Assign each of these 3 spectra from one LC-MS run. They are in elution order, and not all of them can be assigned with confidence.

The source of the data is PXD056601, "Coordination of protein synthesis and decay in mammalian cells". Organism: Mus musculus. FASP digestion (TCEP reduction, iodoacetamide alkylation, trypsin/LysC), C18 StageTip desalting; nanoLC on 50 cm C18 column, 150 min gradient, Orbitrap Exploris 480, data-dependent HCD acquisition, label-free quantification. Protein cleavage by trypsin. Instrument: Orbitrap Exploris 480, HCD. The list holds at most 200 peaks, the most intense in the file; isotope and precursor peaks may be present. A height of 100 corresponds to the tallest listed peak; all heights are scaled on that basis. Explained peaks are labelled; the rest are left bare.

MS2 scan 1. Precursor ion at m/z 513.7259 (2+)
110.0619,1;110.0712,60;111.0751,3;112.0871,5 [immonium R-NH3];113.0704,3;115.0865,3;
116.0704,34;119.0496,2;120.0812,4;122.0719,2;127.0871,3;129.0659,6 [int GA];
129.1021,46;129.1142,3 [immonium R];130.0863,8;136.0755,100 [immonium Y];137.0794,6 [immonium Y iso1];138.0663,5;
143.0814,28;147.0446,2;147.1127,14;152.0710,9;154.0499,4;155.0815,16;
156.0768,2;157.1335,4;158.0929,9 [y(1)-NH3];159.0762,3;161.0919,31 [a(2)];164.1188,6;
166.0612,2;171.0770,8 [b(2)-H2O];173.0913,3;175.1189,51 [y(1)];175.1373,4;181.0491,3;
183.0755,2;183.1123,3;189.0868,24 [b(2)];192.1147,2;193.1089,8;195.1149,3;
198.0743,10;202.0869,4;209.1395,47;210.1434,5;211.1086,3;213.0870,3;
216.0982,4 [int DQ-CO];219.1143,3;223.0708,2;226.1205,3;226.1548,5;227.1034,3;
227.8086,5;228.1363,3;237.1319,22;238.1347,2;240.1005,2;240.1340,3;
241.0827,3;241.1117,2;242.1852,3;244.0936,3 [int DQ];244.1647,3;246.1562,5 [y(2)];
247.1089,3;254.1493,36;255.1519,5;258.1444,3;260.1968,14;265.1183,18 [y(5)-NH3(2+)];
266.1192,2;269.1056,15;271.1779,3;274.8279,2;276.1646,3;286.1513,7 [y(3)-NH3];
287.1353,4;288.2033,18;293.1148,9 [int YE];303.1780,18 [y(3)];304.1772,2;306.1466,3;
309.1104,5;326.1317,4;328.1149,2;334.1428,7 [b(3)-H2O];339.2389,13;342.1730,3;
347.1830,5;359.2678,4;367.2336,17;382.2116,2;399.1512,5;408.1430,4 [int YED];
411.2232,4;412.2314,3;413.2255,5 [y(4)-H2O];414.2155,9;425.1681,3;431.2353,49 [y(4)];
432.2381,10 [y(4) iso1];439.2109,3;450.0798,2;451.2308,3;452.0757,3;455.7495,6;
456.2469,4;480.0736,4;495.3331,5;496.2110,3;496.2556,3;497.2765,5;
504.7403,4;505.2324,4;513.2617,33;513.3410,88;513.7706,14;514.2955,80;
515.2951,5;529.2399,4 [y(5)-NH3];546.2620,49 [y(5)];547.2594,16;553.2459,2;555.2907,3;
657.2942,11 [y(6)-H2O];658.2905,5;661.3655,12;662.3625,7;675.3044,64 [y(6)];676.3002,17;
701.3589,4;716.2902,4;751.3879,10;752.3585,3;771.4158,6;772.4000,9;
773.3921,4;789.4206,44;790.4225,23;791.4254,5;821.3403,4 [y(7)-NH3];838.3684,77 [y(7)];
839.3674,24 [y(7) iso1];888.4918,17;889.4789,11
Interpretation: STYEDQGAR (prob. 99%)
Calculated mass: 1025.4414 Da | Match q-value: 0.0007

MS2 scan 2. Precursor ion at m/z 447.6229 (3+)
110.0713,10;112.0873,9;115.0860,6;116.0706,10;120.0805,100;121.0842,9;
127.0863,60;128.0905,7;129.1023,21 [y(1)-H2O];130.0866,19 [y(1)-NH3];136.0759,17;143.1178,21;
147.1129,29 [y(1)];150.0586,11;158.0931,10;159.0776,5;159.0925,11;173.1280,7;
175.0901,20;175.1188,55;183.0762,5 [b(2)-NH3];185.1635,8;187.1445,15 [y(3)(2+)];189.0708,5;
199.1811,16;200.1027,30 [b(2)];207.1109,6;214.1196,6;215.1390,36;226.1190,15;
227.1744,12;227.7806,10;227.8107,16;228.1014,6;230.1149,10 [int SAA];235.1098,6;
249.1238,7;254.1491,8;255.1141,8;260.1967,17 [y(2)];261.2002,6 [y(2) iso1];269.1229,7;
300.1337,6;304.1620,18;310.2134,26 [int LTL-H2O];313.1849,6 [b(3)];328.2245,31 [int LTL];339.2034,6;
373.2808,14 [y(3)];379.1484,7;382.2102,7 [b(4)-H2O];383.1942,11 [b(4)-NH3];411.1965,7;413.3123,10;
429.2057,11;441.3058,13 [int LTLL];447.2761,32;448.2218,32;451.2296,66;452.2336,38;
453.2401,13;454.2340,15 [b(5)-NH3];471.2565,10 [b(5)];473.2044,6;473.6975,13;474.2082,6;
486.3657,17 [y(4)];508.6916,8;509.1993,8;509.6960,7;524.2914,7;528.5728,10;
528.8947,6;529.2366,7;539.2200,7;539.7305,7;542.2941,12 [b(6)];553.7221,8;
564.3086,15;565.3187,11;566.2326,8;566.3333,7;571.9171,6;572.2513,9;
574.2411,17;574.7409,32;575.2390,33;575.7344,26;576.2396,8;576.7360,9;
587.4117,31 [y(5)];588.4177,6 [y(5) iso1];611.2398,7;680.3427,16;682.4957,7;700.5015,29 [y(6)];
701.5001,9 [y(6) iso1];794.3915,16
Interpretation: AQLSAAVLTLLIK (prob. 99%)
Calculated mass: 1339.8439 Da | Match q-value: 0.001

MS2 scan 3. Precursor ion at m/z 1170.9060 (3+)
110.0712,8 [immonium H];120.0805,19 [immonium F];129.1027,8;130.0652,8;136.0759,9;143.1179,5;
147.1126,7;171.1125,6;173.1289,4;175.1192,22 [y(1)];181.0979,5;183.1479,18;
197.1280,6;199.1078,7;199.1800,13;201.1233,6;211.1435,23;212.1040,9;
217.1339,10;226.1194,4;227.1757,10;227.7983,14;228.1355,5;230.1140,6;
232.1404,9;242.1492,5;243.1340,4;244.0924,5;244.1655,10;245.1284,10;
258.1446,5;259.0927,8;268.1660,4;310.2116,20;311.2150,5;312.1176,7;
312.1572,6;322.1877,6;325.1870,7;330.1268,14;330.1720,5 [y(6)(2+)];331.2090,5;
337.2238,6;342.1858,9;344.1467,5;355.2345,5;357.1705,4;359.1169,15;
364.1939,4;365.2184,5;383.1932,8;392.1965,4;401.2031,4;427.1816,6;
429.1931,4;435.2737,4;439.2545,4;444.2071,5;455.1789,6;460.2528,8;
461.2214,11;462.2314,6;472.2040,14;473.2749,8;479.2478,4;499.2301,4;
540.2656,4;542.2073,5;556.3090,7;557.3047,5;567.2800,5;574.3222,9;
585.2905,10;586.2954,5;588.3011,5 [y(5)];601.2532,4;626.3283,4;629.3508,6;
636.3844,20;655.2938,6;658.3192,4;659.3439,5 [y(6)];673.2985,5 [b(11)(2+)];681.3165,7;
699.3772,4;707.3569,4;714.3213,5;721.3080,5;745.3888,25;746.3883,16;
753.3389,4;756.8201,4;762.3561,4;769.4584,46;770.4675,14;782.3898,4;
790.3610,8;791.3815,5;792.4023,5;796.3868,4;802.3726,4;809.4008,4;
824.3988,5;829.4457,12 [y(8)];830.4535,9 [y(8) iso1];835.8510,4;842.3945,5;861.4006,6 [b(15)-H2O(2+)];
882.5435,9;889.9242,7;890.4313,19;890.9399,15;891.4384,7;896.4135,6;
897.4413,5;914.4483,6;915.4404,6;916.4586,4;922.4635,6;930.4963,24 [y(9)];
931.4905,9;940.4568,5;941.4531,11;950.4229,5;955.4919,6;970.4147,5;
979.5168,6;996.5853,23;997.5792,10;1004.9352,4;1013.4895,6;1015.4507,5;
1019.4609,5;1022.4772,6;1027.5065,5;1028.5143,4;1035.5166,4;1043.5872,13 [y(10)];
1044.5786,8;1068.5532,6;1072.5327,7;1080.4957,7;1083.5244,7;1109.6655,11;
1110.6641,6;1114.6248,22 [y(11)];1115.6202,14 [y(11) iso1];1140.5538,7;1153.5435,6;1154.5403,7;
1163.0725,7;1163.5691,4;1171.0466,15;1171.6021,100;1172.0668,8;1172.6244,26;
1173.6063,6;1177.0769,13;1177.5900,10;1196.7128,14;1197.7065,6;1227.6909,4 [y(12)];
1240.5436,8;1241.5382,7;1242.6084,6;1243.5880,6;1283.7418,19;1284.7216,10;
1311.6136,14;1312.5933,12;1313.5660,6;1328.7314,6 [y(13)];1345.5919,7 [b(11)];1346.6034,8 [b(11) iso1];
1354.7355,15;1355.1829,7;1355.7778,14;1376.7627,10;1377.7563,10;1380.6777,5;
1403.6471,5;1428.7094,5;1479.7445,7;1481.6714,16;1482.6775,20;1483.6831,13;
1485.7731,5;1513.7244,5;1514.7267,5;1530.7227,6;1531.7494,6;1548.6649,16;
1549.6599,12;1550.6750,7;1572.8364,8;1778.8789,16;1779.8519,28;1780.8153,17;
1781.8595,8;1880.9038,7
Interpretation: MMDEFEVNIHVPAPELQSDTIAITGLAANLDR (prob. 60%)